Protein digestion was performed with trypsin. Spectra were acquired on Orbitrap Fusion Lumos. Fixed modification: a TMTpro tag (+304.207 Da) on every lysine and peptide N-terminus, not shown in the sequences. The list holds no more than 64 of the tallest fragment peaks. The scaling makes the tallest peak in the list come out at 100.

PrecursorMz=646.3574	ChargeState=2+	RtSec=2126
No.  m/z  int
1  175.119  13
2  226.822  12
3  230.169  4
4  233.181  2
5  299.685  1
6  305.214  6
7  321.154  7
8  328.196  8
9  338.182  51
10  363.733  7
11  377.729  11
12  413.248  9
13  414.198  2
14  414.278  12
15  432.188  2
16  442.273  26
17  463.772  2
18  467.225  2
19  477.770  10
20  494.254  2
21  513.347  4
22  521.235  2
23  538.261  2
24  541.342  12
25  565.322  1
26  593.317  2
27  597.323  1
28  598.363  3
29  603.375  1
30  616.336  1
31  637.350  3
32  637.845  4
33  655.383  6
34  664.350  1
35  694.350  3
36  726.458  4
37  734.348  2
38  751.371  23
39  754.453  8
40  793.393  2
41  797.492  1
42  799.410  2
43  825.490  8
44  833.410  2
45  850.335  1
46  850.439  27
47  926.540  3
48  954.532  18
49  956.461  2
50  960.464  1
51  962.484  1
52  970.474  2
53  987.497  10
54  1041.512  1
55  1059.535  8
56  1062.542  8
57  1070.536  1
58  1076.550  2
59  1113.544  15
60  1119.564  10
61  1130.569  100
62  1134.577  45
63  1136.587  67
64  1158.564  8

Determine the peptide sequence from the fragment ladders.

A neutral mass of 1290.700 Da follows from the precursor at m/z 646.3574 with charge 2+.

We read the y series from the C-terminus, starting from water plus a proton (19.018):
y1 175.119: +156.101 = R
y2 338.182: +163.063 = Y
y3 467.225: +129.043 = E
y4 538.261: +71.036 = A
y? 694.350: +156.089 = perhaps R, or G + V (order unknown)
y? 751.371: +57.021 = G
y? 850.439: +99.068 = V
From the final y ion to the full peptide (MH+): 441.27 = H with the terminal +304.21

b-ion series, N-terminus onward, starting at 1.007 (a proton):
b1 442.273: +441.266 = H with the terminal +304.21
b2 541.342: +99.069 = V
b3 598.363: +57.021 = G
b4 655.383: +57.020 = G
b5 754.453: +99.070 = V
b6 825.490: +71.037 = A
b7 954.532: +129.042 = E
Gap from the last b ion to MH+ - H2O: 319.16 = perhaps R + Y (order unknown)

The matching peptide is HVGGVAEYR; 1290.701 Da is its calculated mass.

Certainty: 0.99
Ions assigned:
* 338.182 = y2
* 850.439 = y8
* 442.273 = b1
* 751.371 = y7
* 954.532 = b7
* 175.119 = y1
* 414.278 = a1
* 541.342 = b2
* 377.729 = b5++
* 477.770 = b7++
* 413.248 = b6++
* 328.196 = b4++
* 825.490 = b6
* 754.453 = b5
* 321.154 = y2-NH3
* 305.214 = intact tag
* 655.383 = b4
* 513.347 = a2
* 726.458 = a5
* 637.845 = prec-NH3++
* 694.350 = y6
* 637.350 = prec-H2O++
* 926.540 = a7
* 598.363 = b3
* 538.261 = y4
* 734.348 = y7-NH3
* 833.410 = y8-NH3
* 467.225 = y3
* 521.235 = y4-NH3
* 797.492 = a6